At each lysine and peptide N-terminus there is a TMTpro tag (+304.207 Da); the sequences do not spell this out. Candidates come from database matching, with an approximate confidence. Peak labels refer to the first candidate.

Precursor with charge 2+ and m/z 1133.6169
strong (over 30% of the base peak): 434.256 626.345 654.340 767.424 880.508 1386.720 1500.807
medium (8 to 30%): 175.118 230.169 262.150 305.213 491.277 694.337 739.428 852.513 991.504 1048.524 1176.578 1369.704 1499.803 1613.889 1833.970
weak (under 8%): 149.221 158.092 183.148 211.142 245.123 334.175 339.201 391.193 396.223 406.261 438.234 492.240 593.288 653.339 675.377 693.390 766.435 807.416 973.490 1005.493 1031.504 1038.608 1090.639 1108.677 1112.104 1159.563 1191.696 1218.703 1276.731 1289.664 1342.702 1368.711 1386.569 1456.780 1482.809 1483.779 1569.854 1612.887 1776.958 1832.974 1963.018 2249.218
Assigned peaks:
175.118,y1
262.150,y2
391.193,y3
492.240,y4
593.288,y5
694.337,y6
807.416,y7
991.504,y9
1048.524,y10
1176.578,y11
1289.664,y12
1386.720,y13
1499.803,y14
1612.887,y15
1832.974,y17
434.256,b1
491.277,b2
654.340,b3
767.424,b4
880.508,b5
1090.639,b7
1218.703,b8
158.092,y1-NH3
245.123,y2-NH3
973.490,y9-H2O
1031.504,y10-NH3
1159.563,y11-NH3
1368.711,y13-H2O
1369.704,y13-NH3
406.261,a1
626.345,a3
739.428,a4
852.513,a5
183.148,internal IP-CO
211.142,internal IP
334.175,internal GYI
339.201,internal PLQ
396.223,internal PLQG
305.213,intact tag
Peptide call: EGYIIPLQGPSLTTTESR (high, 99%)
Formula: C94[13C]7H165N23[15N]2O33
Precursor mass error: +0.7 ppm
Backbone bonds with an ion: 16 of 17
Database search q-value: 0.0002
Protein: Lysosomal alpha-glucosidase (Gaa, P70699)
Location: 821-838
Taxon: Mus musculus
Observed mass: 2265.219 Da
Stretches of unproven order: P10-S11

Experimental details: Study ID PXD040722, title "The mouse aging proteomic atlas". Biological source: Mus musculus. Sample details: strain: C57BL/6J; genotype: wild type; mixed in run: ages 6, 15, 24 and 30 months. Peptides were generated by digestion with trypsin. Spectrometer: Orbitrap Fusion Lumos.